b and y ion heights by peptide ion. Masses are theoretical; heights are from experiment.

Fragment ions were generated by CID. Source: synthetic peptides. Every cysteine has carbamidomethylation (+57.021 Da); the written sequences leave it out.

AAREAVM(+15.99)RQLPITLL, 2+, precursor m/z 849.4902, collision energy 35
<peaks>
(1399.798, 0.10) = y12
(1270.755, 0.27) = y11
(1239.663, 0.01) = b11
(1199.718, 0.07) = y10
(1142.610, 0.14) = b10
(1100.650, 0.11) = y9
(1029.526, 0.04) = b9
(953.614, 0.20) = y8
(901.467, 0.18) = b8
(797.513, 0.21) = y7
(783.943, 1.00) = b14++
(778.453, 0.16) = y13++
(745.366, 0.08) = b7
(727.401, 0.33) = b13++
(700.403, 0.23) = y12++
(676.877, 0.27) = b12++
(669.455, 0.16) = y6
(635.881, 0.07) = y11++
(620.335, 0.07) = b11++
(600.363, 0.08) = y10++
(598.331, 0.11) = b6
(571.809, 0.30) = b10++
(556.370, 0.50) = y5
(515.267, 0.04) = b9++
(499.262, 0.12) = b5
(459.318, 0.01) = y4
(451.237, 0.13) = b8++
(428.225, 0.21) = b4
(373.187, 0.01) = b7++
(346.234, 0.04) = y3
(299.183, 0.13) = b3
(245.186, 0.01) = y2
</peaks>

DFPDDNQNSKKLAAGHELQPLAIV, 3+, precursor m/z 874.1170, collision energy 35
<peaks>
(1601.755, 0.01) = b15
(1544.734, 0.01) = b14
(1473.697, 0.01) = b13
(1459.863, 0.01) = y14
(1402.660, 0.01) = b12
(1331.768, 0.01) = y13
(1289.576, 0.01) = b11
(1253.158, 0.03) = y23++
(1252.132, 0.04) = b23++
(1218.684, 0.01) = y12
(1195.590, 1.00) = b22++
(1179.624, 0.08) = y22++
(1161.481, 0.11) = b10
(1160.072, 0.19) = b21++
(1147.647, 0.02) = y11
(1131.098, 0.01) = y21++
(1103.530, 0.01) = b20++
(1076.610, 0.01) = y10
(1073.584, 0.02) = y20++
(1055.003, 0.81) = b19++
(1033.386, 0.01) = b9
(1019.588, 0.01) = y9
(1016.071, 0.06) = y19++
(990.974, 0.08) = b18++
(959.049, 0.03) = y18++
(946.354, 0.01) = b8
(934.432, 0.02) = b17++
(882.529, 0.01) = y8
(869.911, 0.01) = b16++
(837.999, 0.03) = y16++
(832.311, 0.01) = b7
(801.381, 0.01) = b15++
(794.483, 0.01) = y15++
(772.871, 0.01) = b14++
(753.487, 0.02) = y7
(737.352, 0.03) = b13++
(730.435, 0.02) = y14++
(704.252, 0.12) = b6
(701.833, 0.01) = b12++
(666.388, 0.01) = y13++
(645.291, 0.01) = b11++
(640.403, 0.02) = y6
(590.209, 0.01) = b5
(581.244, 0.01) = b10++
(574.327, 0.01) = y11++
(512.344, 0.09) = y5
(510.298, 0.01) = y9++
(475.182, 0.01) = b4
(415.292, 0.01) = y4
(360.155, 0.01) = b3
(302.207, 0.01) = y3
(263.103, 0.02) = b2
</peaks>

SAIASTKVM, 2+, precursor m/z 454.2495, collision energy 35
<peaks>
(820.460, 0.01) = y8
(758.441, 1.00) = b8
(749.423, 0.22) = y7
(659.372, 0.28) = b7
(636.339, 0.83) = y6
(565.301, 0.59) = y5
(531.277, 0.09) = b6
(478.269, 0.17) = y4
(430.230, 0.10) = b5
(410.733, 0.01) = y8++
(379.724, 0.15) = b8++
(377.222, 0.08) = y3
(375.215, 0.52) = y7++
(343.198, 0.29) = b4
(330.190, 0.05) = b7++
(318.673, 0.01) = y6++
(283.154, 0.01) = y5++
(272.160, 0.35) = b3
(249.127, 0.21) = y2
(159.076, 0.08) = b2
(150.058, 0.30) = y1
</peaks>

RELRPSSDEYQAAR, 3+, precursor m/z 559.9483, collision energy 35
<peaks>
(1432.682, 0.01) = b12
(1123.501, 0.11) = y10
(1070.522, 0.01) = b9
(1026.449, 0.03) = y9
(941.480, 0.01) = b8
(939.417, 0.05) = y8
(852.385, 0.08) = y7
(826.453, 0.01) = b7
(761.368, 0.30) = y13++
(752.363, 0.52) = b13++
(739.421, 0.07) = b6
(737.358, 0.68) = y6
(716.844, 0.36) = b12++
(696.847, 0.43) = y12++
(681.326, 0.33) = b11++
(652.389, 0.02) = b5
(640.305, 0.03) = y11++
(617.297, 0.14) = b10++
(608.315, 0.35) = y5
(562.254, 0.01) = y10++
(535.765, 0.24) = b9++
(513.728, 0.10) = y9++
(471.244, 1.00) = b8++
(470.212, 0.01) = y8++
(445.252, 0.14) = y4
(426.696, 0.02) = y7++
(413.730, 0.03) = b7++
(399.235, 0.09) = b3
(370.214, 0.02) = b6++
(369.182, 0.02) = y6++
(317.193, 0.08) = y3
(304.661, 0.02) = y5++
(286.151, 0.09) = b2
(278.172, 0.11) = b4++
(246.156, 0.02) = y2
(223.130, 0.01) = y4++
(200.121, 0.01) = b3++
(175.119, 0.10) = y1
(159.100, 0.01) = y3++
</peaks>

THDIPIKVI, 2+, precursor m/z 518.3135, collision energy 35
<peaks>
(934.572, 0.01) = y8
(904.525, 0.05) = b8
(805.457, 0.49) = b7
(797.513, 0.34) = y7
(682.486, 0.13) = y6
(677.362, 0.39) = b6
(569.402, 0.37) = y5
(564.278, 0.03) = b5
(472.349, 0.02) = y4
(467.225, 0.51) = b4
(452.766, 1.00) = b8++
(403.232, 0.09) = b7++
(399.260, 0.01) = y7++
(359.265, 0.09) = y3
(354.141, 0.20) = b3
(339.184, 0.10) = b6++
(285.205, 0.01) = y5++
(282.642, 0.01) = b5++
(239.114, 0.33) = b2
(234.116, 0.01) = b4++
(231.170, 0.18) = y2
</peaks>

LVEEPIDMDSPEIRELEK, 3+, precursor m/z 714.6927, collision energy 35
<peaks>
(1461.689, 0.01) = y12
(1355.604, 0.01) = b12
(1346.662, 0.01) = y11
(1226.561, 0.01) = b11
(1215.622, 0.01) = y10
(1129.508, 0.01) = b10
(1100.595, 0.01) = y9
(1042.476, 0.01) = b9
(1014.993, 0.04) = y17++
(1013.563, 0.01) = y8
(998.483, 0.01) = b17++
(965.459, 1.00) = y16++
(927.449, 0.01) = b8
(916.510, 0.01) = y7
(900.938, 0.17) = y15++
(877.419, 0.01) = b15++
(836.417, 0.42) = y14++
(796.409, 0.01) = b7
(787.890, 0.01) = y13++
(731.348, 0.03) = y12++
(681.382, 0.01) = b6
(674.383, 0.03) = y5
(673.835, 0.03) = y11++
(608.314, 0.01) = y10++
(568.298, 0.01) = b5
(550.801, 0.04) = y9++
(518.282, 0.01) = y4
(507.285, 0.01) = y8++
(471.245, 0.04) = b4
(394.237, 0.01) = y6++
(389.239, 0.01) = y3
(342.202, 0.02) = b3
(276.155, 0.01) = y2
(213.160, 0.03) = b2
</peaks>

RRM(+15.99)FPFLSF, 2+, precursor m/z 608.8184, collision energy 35
<peaks>
(1060.528, 0.02) = y8
(1051.551, 0.65) = b8
(964.519, 0.03) = b7
(904.427, 0.37) = y7
(851.435, 0.03) = b6
(757.392, 0.09) = y6
(530.768, 0.09) = y8++
(526.279, 1.00) = b8++
(513.271, 0.06) = y4
(482.763, 0.20) = b7++
(460.245, 0.21) = b3
(426.221, 0.19) = b6++
(366.202, 0.05) = y3
(352.687, 0.02) = b5++
(313.210, 0.27) = b2
(304.160, 0.03) = b4++
(253.118, 0.24) = y2
</peaks>

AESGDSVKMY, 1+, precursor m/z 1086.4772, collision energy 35
<peaks>
(1015.440, 0.01) = y9
(905.403, 1.00) = b9
(886.398, 0.28) = y8
(799.365, 0.04) = y7
(774.363, 0.11) = b8
(742.344, 0.01) = y6
(646.268, 0.22) = b7
(627.317, 0.11) = y5
(547.199, 0.04) = b6
(540.285, 0.04) = y4
(460.167, 0.04) = b5
(441.217, 0.22) = y3
(313.122, 0.01) = y2
</peaks>